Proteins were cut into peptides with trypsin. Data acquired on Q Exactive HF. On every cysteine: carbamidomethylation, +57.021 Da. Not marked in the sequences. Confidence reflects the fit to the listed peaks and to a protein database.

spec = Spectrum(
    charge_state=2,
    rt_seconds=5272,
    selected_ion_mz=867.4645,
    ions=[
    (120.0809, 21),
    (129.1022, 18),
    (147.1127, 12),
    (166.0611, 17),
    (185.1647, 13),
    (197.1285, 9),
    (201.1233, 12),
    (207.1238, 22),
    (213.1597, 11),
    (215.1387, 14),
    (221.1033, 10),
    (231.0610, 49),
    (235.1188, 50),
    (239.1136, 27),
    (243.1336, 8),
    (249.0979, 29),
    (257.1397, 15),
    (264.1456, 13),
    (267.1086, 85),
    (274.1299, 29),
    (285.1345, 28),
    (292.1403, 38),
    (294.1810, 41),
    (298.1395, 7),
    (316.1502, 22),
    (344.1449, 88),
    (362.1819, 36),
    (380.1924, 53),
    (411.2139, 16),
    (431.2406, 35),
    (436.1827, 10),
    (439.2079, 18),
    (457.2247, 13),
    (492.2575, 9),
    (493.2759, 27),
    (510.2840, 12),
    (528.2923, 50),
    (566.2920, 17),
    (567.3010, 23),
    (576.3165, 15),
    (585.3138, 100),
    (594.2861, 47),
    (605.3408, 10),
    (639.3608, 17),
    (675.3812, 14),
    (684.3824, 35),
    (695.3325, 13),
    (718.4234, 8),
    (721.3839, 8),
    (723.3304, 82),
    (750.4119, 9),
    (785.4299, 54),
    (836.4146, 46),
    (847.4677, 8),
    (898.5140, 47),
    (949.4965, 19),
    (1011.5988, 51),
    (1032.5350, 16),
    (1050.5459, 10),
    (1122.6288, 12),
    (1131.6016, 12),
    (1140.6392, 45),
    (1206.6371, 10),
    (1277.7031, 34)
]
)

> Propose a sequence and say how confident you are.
{"DDLIHEIITVGPHFK": "99%"}

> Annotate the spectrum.
y5: 585.3138
b3: 344.1449
internal HE: 267.1086
b6: 723.3304
y7: 785.4299
internal IHE: 380.1924
y9: 1011.5988
y4: 528.2923
internal PH: 235.1188
b2: 231.0610
b5: 594.2861
y8: 898.5140
b7: 836.4146
y10: 1140.6392
y2: 294.1810
internal GPH: 292.1403
internal IHE-18: 362.1819
y6: 684.3824
y3: 431.2406
y11: 1277.7031
internal HE-18: 249.0979
internal HF: 285.1345
internal LIHE: 493.2759
internal HE-28: 239.1136
a3: 316.1502
internal PH-28: 207.1238
Imm-F: 120.0809
b8: 949.4965
internal GPHF: 439.2079
y1-18: 129.1022
a5: 566.2920
b9-18: 1032.5350
internal HF-28: 257.1397
internal IT: 215.1387
b4: 457.2247
a6: 695.3325
y4-18: 510.2840
y10-18: 1122.6288
internal TV: 201.1233
y1: 147.1127
b10-18: 1131.6016
b11: 1206.6371
b9: 1050.5459
internal IT-18: 197.1285
internal EI: 243.1336

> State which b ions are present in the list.
b2, b3, b4, b5, b6, b7, b8, b9 and b11.

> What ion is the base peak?
That peak, m/z 585.3138, is y5: the last 5 residues (GPHFK), charge 1+.